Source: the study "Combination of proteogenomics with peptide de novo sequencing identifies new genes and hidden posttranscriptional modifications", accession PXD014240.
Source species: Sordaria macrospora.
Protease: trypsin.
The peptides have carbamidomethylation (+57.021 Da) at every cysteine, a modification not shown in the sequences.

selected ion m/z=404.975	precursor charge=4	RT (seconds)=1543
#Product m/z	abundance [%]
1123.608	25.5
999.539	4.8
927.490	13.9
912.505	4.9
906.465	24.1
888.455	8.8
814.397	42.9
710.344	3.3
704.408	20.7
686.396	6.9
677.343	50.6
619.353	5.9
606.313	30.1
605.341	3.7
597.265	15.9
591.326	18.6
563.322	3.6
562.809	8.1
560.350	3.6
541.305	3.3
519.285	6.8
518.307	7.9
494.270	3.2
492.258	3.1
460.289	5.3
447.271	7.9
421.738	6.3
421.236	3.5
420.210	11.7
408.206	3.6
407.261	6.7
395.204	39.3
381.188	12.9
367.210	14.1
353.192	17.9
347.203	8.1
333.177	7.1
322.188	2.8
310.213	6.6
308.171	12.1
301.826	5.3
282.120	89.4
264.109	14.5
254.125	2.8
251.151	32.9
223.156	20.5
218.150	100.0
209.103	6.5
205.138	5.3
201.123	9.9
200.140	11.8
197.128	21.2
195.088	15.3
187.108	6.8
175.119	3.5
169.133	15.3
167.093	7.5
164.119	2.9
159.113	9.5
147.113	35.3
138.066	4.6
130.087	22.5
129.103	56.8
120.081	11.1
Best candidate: VSGHLPVLHASVSDAK
Match confidence: 99%
Mods: none; Molecular formula: C71H117N21O22; Share of listed intensity explained: 75%; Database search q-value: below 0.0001; Protein match: Vacuolar protein sorting-associated protein (SMACR_09548, A0A8S8ZY54); Position in protein: 785-800; Taxon: Sordaria macrospora; Measured neutral mass: 1615.871 Da; Residues the ladder does not order: V1-S2, G3-H4, L8-H9, S11-V12
Peaks accounted for: 129.103 = y1-H2O | 130.087 = y1-NH3 | 147.113 = y1 | 159.113 = a2 | 167.093 = y3^2+ | 169.133 = internal-PV-CO | 187.108 = b2 | 195.088 = internal-GH | 197.128 = internal-PV | 200.140 = y2-H2O | 201.123 = y2-NH3 | 209.103 = internal-HA | 218.150 = y2 | 223.156 = internal-HL-CO | 251.151 = internal-HL | 264.109 = internal-SGH-H2O | 282.120 = internal-SGH | 308.171 = internal-GHL | 310.213 = internal-LPV | 322.188 = internal-LHA | 333.177 = y3 | 353.192 = a4 | 381.188 = b4 | 395.204 = internal-SGHL | 420.210 = y4 | 447.271 = internal-HLPV | 494.270 = b5 | 518.307 = internal-PVLHA | 591.326 = b6 | 605.341 = internal-PVLHAS | 606.313 = y6 | 677.343 = y7 | 927.490 = y9 | 1123.608 = y11